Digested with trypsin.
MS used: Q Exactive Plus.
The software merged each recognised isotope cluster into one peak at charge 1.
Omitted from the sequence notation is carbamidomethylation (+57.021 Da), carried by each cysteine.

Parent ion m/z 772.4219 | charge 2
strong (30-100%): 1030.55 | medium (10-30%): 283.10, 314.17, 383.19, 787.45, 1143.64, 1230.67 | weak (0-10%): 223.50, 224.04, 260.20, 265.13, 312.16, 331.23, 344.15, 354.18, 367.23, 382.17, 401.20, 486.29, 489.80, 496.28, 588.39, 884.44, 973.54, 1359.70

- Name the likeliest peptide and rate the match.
  ALESLGWEDLVALK (firm)

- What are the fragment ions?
  260.20: y2
314.17: b3
331.23: y3
383.19: b4-H2O
401.20: b4
496.28: b5-H2O
787.45: y7
973.54: y8
1030.55: y9
1143.64: y10
1230.67: y11
1359.70: y12

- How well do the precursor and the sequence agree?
  The m/z calculates to 772.4220, so the error is -0.1 ppm.

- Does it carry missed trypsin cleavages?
  No.

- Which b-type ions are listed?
  b3 and b4.

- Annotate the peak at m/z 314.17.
  Ion: b3. m/z: 314.17. Corresponds to the first 3 residues (ALE), charge 1+.